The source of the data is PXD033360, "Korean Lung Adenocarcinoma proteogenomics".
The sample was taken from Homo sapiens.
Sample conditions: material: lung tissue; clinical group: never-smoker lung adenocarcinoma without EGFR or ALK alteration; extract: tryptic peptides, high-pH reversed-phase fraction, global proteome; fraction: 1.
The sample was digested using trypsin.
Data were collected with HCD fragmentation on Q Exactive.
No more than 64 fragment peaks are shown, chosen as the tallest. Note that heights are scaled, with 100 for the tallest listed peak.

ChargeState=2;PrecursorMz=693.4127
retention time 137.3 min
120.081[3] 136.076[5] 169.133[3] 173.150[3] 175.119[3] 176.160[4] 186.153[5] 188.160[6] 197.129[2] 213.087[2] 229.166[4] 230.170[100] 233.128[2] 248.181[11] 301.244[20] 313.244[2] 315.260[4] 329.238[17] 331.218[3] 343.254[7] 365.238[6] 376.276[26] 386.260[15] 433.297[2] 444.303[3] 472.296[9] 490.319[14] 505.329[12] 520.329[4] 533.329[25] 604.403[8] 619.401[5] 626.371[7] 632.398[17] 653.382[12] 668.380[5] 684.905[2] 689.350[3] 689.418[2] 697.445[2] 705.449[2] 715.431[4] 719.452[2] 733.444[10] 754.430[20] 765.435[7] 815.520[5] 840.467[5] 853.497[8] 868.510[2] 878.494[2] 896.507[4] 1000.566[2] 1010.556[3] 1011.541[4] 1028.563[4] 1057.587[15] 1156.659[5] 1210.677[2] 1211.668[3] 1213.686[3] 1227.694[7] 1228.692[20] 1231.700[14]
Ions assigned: 230.170 -> tag ion, 376.276 -> y1, 533.329 -> b3, 754.430 -> y4, 301.244 -> a1, 329.238 -> b1, 632.398 -> b4, 1057.587 -> y7, 386.260 -> b2, 490.319 -> y2, 505.329 -> a3, 653.382 -> y3, 733.444 -> b5, 604.403 -> a4, 853.497 -> y5, 136.076 -> immonium Y, 896.507 -> b6, 715.431 -> b5-H2O, 1010.556 -> b7, 120.081 -> immonium F, 868.510 -> a6, 684.905 -> precursor-NH3++, 878.494 -> b6-H2O, 1000.566 -> y6, 705.449 -> a5
Suggested sequence: [TMT6plex]-VGFVTYNK[TMT6plex]
Match probability: 99%
Other contenders: none
PTMs: a TMT 6/10/11-plex tag on the N-terminus and a TMT 6/10/11-plex tag on K8
Precursor error: -0.9 ppm
Backbone bonds with an ion: 7 of 7
Protein: Protein transport protein Sec24C (SEC24C, P53992)
Protein positions: 547-554
Species: Homo sapiens
Neutral mass: 1384.811 Da
Order not shown by the fragments: none